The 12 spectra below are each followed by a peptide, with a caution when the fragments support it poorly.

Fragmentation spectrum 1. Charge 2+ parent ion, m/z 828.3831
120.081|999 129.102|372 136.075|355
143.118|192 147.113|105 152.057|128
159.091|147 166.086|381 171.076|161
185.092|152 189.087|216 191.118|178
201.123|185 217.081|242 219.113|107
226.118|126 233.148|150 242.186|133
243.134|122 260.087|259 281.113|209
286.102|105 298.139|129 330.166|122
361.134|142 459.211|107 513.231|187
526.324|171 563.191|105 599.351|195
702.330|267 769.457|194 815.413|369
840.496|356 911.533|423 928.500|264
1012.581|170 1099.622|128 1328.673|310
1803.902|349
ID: TDLEKDIISDTSGDF - 0.99
Calculated monoisotopic mass: 1654.7574 Da | Mass error: -3.5 ppm | Backbone bonds with an ion: 8 of 14 | Protein match: Annexin A2 (Anxa2, P07356) | Measured neutral mass: 1654.752 Da
Assignments:
m/z 166.086: y1
m/z 281.113: y2
m/z 217.081: b2
m/z 330.166: b3
m/z 459.211: b4
m/z 702.330: b6
m/z 815.413: b7
m/z 928.500: b8
m/z 189.087: a2
m/z 260.087: internal-SGD
m/z 361.134: internal-DTSG
m/z 120.081: Imm-F

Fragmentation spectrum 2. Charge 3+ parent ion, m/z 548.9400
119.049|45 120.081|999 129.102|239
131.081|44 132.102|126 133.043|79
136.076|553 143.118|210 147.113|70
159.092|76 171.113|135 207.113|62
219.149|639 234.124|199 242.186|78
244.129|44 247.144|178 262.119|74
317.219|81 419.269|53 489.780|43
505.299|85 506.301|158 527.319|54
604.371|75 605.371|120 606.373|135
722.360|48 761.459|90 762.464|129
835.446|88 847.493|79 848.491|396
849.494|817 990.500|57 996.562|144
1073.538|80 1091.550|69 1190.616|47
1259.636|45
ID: AVLKDPNDHTVC(+57.02)YL - 0.90
Calculated monoisotopic mass: 1643.7977 Da | Mass error: +0.3 ppm | Backbone bonds with an ion: 6 of 13 | Protein match: NADH-cytochrome b5 reductase 3 (Cyb5r3, Q9DCN2) | Measured neutral mass: 1643.798 Da
Assignments:
m/z 132.102: y1
m/z 171.113: b2
m/z 527.319: b5
m/z 990.500: b9
m/z 1091.550: b10
m/z 1190.616: b11
m/z 1073.538: b10-H2O
m/z 143.118: a2
m/z 133.043: Imm-C(cam)
m/z 136.076: Imm-Y

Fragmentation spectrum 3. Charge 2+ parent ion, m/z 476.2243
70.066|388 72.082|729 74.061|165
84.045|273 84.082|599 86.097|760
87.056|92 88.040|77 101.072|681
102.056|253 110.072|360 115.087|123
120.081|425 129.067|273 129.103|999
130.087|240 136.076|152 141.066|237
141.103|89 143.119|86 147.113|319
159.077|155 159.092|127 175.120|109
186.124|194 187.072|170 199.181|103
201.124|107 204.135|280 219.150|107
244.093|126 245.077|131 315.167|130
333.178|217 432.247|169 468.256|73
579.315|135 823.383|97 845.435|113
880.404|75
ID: AGDEFVE(+57.02)K - 0.75
Measured neutral mass: 950.434 Da
Assignments:
m/z 147.113: y1
m/z 333.178: y2
m/z 432.247: y3
m/z 579.315: y4
m/z 823.383: y6
m/z 880.404: y7
m/z 129.067: b2
m/z 244.093: b3
m/z 129.103: y1-H2O
m/z 130.087: y1-NH3
m/z 315.167: y2-H2O
m/z 101.072: a2
m/z 72.082: Imm-V
m/z 84.045: Imm-E-H2O
m/z 84.082: Imm-K-NH3
m/z 88.040: Imm-D
m/z 102.056: Imm-E
m/z 120.081: Imm-F

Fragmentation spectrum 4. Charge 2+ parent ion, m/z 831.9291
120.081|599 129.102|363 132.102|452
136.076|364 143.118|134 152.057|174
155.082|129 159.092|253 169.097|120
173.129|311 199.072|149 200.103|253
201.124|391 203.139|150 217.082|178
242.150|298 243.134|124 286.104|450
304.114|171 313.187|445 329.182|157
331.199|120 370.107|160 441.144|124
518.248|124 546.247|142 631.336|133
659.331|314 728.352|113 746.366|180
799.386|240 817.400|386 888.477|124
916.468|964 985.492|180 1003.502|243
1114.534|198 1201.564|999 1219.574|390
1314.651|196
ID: FFNHLSAVSESIQAL - 0.99
Calculated monoisotopic mass: 1661.8413 Da | Mass error: +1.4 ppm | Backbone bonds with an ion: 10 of 14 | Protein match: Adenylyl cyclase-associated protein 1 (Cap1, P40124) | Measured neutral mass: 1661.844 Da
Assignments:
m/z 132.102: y1
m/z 203.139: y2
m/z 331.199: y3
m/z 546.247: b4
m/z 659.331: b5
m/z 746.366: b6
m/z 817.400: b7
m/z 916.468: b8
m/z 1003.502: b9
m/z 1219.574: b11
m/z 313.187: y3-H2O
m/z 728.352: b6-H2O
m/z 799.386: b7-H2O
m/z 985.492: b9-H2O
m/z 1114.534: b10-H2O
m/z 1201.564: b11-H2O
m/z 1314.651: b12-H2O
m/z 518.248: a4
m/z 631.336: a5
m/z 888.477: a8
m/z 173.129: internal-LS-CO
m/z 199.072: internal-SE-H2O
m/z 200.103: internal-QA
m/z 201.124: internal-LS
m/z 217.082: internal-SE
m/z 242.150: internal-IQ
m/z 286.104: internal-SES-H2O
m/z 304.114: internal-SES
m/z 329.182: internal-SIQ
m/z 120.081: Imm-F

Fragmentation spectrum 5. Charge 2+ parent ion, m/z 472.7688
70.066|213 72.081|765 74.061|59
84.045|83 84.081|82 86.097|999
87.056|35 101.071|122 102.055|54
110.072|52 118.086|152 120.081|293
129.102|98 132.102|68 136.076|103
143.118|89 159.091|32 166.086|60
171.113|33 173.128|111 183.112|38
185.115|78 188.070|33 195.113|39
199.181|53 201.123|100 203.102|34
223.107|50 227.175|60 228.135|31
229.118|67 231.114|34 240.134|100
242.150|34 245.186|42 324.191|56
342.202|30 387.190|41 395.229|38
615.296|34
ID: EVLASDLVV - 0.45
Measured neutral mass: 943.523 Da
Assignments:
m/z 118.086: y1
m/z 229.118: b2
m/z 342.202: b3
m/z 615.296: b6
m/z 324.191: b3-H2O
m/z 395.229: b4-H2O
m/z 102.055: a1
m/z 201.123: a2
m/z 387.190: internal-LASD
m/z 72.081: Imm-V
m/z 84.045: Imm-E-H2O
m/z 86.097: Imm-L/I

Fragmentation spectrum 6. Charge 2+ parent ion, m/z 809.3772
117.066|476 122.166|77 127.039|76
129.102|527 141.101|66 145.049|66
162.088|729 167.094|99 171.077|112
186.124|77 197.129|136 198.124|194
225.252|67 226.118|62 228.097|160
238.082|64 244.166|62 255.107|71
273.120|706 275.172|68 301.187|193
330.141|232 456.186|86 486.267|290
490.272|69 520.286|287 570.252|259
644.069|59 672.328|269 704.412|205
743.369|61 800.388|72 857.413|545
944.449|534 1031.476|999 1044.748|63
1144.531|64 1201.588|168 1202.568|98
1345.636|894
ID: not identified
Measured neutral mass: 1616.740 Da

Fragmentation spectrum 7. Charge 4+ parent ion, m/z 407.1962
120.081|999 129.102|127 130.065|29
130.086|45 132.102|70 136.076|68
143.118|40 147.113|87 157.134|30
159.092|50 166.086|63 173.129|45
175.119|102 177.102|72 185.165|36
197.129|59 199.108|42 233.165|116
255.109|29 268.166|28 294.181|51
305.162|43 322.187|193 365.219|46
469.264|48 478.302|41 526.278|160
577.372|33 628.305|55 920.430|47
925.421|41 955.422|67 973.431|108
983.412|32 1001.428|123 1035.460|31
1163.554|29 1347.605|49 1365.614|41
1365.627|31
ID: FISDKDASVVGFFR + a calcium ion in place of two protons (+37.947 Da) (site open) - 0.90
Protein match: Protein disulfide-isomerase A3 (Pdia3, P27773) | Measured neutral mass: 1624.756 Da
Assignments:
m/z 175.119: y1
m/z 322.187: y2
m/z 526.278: y4
m/z 1035.460: y9
m/z 1163.554: y10
m/z 1365.614: y12
m/z 1001.428: b9
m/z 305.162: y2-NH3
m/z 1347.605: y12-H2O
m/z 983.412: b9-H2O
m/z 233.165: a2
m/z 973.431: a9
m/z 120.081: Imm-F

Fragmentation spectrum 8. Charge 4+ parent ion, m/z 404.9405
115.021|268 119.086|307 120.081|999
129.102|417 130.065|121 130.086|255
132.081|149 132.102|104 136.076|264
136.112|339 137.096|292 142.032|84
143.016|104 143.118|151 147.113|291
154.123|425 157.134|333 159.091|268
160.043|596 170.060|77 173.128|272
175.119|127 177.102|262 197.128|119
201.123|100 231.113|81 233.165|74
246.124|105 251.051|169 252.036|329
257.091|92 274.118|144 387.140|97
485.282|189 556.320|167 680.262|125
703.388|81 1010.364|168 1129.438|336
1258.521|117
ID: AIANEC(+57.02)QANFISIK with a calcium ion in place of two protons (+37.947 Da); the site is not settled - 0.25
Measured neutral mass: 1615.733 Da
Assignments:
m/z 147.113: y1
m/z 1010.364: b9
m/z 129.102: y1-H2O
m/z 130.086: y1-NH3
m/z 157.134: a2
m/z 120.081: Imm-F

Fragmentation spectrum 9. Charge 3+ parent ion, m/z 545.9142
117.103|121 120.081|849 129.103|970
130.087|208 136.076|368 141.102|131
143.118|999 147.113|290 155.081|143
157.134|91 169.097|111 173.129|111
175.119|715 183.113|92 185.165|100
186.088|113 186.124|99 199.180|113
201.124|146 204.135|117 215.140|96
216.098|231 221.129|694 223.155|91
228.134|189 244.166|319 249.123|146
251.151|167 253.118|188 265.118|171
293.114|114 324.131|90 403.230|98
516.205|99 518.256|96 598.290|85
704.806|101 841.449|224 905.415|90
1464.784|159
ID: VQISAVHSEEDIDR + a calcium ion in place of two protons (+37.947 Da) (site open) - 0.40
Measured neutral mass: 1634.721 Da
Assignments:
m/z 175.119: y1
m/z 403.230: y3
m/z 518.256: y4
m/z 704.806: y12++
m/z 228.134: b2

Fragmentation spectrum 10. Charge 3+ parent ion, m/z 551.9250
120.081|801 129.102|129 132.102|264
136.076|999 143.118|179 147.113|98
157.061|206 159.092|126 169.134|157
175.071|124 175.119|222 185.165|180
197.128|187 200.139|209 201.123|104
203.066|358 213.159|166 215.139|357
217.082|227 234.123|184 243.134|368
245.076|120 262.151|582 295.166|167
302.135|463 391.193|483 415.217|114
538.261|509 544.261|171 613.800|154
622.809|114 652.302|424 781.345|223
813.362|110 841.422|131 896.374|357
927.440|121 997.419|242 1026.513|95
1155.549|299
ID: SDVLELTDENFESR - 0.99
Calculated monoisotopic mass: 1652.7530 Da | Mass error: +0.1 ppm | Backbone bonds with an ion: 12 of 13 | Protein match: Protein disulfide-isomerase A3 (Pdia3, P27773) | Measured neutral mass: 1652.753 Da
Assignments:
m/z 175.119: y1
m/z 262.151: y2
m/z 391.193: y3
m/z 538.261: y4
m/z 652.302: y5
m/z 781.345: y6
m/z 896.374: y7
m/z 997.419: y8
m/z 203.066: b2
m/z 302.135: b3
m/z 415.217: b4
m/z 544.261: b5
m/z 175.071: a2
m/z 185.165: internal-VL-CO
m/z 197.128: internal-LT-H2O
m/z 213.159: internal-VL
m/z 215.139: internal-LT
m/z 217.082: internal-TD
m/z 243.134: internal-LE
m/z 245.076: internal-DE
m/z 120.081: Imm-F

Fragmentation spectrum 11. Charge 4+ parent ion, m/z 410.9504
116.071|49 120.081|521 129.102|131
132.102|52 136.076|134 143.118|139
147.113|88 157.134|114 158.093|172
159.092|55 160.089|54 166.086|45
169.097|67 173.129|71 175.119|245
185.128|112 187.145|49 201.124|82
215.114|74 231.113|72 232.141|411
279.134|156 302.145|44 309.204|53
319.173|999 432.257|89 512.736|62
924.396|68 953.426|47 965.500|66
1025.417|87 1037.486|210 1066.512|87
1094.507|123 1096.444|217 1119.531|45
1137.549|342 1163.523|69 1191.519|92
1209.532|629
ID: LAVEALSSLDGDLSGR and a calcium ion in place of two protons (+37.947 Da), position not fixed by the fragments - 0.40
Measured neutral mass: 1639.772 Da
Assignments:
m/z 175.119: y1
m/z 232.141: y2
m/z 319.173: y3
m/z 160.089: y3++
m/z 432.257: y4
m/z 185.128: b2
m/z 1037.486: b10
m/z 1094.507: b11
m/z 1209.532: b12
m/z 158.093: y1-NH3
m/z 215.114: y2-NH3
m/z 302.145: y3-NH3
m/z 1191.519: b12-H2O
m/z 157.134: a2
m/z 1066.512: a11
m/z 173.129: internal-LS-CO
m/z 201.124: internal-LS

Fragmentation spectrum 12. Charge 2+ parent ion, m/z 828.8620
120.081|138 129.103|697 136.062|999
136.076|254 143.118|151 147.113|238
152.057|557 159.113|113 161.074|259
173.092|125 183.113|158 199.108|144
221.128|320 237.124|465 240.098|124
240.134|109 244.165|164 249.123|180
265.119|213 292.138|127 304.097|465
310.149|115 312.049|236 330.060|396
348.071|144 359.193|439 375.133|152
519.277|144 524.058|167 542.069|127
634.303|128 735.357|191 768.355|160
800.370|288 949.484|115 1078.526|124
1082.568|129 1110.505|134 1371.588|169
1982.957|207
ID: (+57.02)-MDATANDITNDQYK - 0.30; or M(+57.02)DATANDITNDQYK - 0.10
The peaks do not settle the modification site.
Measured neutral mass: 1655.709 Da
Assignments under the best match:
m/z 147.113: y1
m/z 768.355: y6
m/z 1110.505: y9
m/z 304.097: b2
m/z 375.133: b3
m/z 129.103: y1-H2O
m/z 161.074: a1
m/z 136.076: Imm-Y

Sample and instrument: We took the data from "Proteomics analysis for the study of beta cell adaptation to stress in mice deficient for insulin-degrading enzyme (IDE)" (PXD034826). The biological material was derived from Mus musculus. The digesting enzyme was trypsin. Acquired on timsTOF. Multiply charged fragments may be listed at their singly charged m/z, since the data were charge-deconvoluted.